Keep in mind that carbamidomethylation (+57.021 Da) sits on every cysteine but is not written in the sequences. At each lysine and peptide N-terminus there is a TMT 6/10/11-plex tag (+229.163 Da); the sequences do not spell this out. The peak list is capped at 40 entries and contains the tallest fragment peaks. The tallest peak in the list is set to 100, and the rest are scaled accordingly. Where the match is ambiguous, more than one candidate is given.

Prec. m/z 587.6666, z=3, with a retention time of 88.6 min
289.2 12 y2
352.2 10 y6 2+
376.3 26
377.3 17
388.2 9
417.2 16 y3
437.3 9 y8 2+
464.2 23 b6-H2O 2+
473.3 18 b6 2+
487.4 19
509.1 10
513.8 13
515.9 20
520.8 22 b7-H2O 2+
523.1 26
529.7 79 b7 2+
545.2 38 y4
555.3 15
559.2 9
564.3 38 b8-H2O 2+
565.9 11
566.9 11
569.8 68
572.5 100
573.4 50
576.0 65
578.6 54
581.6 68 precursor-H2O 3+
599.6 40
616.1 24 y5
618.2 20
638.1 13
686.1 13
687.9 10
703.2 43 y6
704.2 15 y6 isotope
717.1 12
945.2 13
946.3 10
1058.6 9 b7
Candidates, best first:
  W(+31.99)LLLTGISAQQNR (fairly confident)
Chemical formula: C75[13C]4H130N21[15N]O23
Monoisotopic mass: 1759.9784 Da
Error: -0.2 ppm
Cleavages seen: 7 of 12
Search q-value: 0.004

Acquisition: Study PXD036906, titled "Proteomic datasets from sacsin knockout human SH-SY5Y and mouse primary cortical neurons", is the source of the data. This one is from Mus musculus. The digesting enzyme was trypsin. MS2 fragmentation method: CID. Fragment masses are of low resolution, good to about 0.5 m/z.